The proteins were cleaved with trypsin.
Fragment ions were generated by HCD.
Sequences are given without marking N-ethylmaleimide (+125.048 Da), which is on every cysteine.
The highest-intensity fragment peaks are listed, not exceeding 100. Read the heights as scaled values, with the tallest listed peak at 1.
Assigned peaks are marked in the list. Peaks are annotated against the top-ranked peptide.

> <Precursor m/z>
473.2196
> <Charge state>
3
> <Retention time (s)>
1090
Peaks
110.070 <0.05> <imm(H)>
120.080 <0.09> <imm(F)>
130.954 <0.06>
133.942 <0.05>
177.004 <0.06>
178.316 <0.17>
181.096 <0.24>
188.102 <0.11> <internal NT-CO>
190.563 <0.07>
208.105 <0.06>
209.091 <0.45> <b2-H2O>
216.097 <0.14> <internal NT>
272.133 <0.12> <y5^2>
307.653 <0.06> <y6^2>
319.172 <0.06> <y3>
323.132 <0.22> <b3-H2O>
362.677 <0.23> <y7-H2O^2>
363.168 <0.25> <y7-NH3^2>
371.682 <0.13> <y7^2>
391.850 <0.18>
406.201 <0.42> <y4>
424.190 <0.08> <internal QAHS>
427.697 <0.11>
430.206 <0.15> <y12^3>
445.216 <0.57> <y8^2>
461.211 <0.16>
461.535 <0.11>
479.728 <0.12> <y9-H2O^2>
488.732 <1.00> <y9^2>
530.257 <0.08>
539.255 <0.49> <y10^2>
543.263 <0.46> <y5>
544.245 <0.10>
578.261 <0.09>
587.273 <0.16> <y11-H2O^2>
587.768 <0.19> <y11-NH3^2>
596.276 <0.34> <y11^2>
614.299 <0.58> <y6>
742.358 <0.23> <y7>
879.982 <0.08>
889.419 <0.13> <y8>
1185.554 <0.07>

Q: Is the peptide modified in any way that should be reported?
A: None to report.

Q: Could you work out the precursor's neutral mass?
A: It comes to 1416.637 Da, via (m/z − 1.00728) × 3.

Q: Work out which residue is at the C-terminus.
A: Arginine, i.e. R.

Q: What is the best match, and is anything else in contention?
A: EPNTSFQAHSSGR
Match confidence: 99%